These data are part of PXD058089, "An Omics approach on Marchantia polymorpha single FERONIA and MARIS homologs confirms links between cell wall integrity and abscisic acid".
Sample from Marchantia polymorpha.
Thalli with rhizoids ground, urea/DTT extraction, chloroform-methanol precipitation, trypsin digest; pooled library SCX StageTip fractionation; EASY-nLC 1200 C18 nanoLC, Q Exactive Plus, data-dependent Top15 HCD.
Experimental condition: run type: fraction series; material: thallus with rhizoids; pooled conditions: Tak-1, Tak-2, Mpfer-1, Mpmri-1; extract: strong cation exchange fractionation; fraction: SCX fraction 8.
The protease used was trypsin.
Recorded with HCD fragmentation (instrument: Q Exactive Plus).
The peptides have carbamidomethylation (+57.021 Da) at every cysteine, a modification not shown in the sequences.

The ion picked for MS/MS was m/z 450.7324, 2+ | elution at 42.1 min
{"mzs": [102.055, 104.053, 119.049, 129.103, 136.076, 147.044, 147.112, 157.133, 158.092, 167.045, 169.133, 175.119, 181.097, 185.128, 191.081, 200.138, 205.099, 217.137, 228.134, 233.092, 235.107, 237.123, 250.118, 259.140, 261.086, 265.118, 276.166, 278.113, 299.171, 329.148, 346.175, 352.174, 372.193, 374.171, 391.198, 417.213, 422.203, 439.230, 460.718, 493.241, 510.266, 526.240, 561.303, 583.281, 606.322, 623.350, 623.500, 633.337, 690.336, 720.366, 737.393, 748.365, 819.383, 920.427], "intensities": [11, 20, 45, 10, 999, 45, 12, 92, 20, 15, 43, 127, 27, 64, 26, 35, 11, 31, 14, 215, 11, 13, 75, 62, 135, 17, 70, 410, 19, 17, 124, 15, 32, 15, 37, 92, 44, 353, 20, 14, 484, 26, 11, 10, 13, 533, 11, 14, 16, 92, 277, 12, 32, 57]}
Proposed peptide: YNLAYTR (confidence 0.99)
Mods: none
Calculated mass: 899.4501 Da
Cleavages seen: 6 of 6
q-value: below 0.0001
Fragment annotation: 136.076 (Imm-Y); 623.350 (y5); 510.266 (y4); 278.113 (b2); 439.230 (y3); 737.393 (y6); 261.086 (b2-NH3); 175.119 (y1); 157.133 (LA-CO internal); 720.366 (y6-NH3); 250.118 (a2); 276.166 (y2); 185.128 (LA internal); 259.140 (y2-NH3); 422.203 (y3-NH3); 391.198 (b3); 200.138 (NL-CO internal); 158.092 (y1-NH3); 299.171 (NLA internal); 265.118 (YT internal); 374.171 (b3-NH3); 493.241 (y4-NH3); 228.134 (NL internal); 606.322 (y5-NH3); 237.123 (YT-CO internal); 235.107 (AY internal)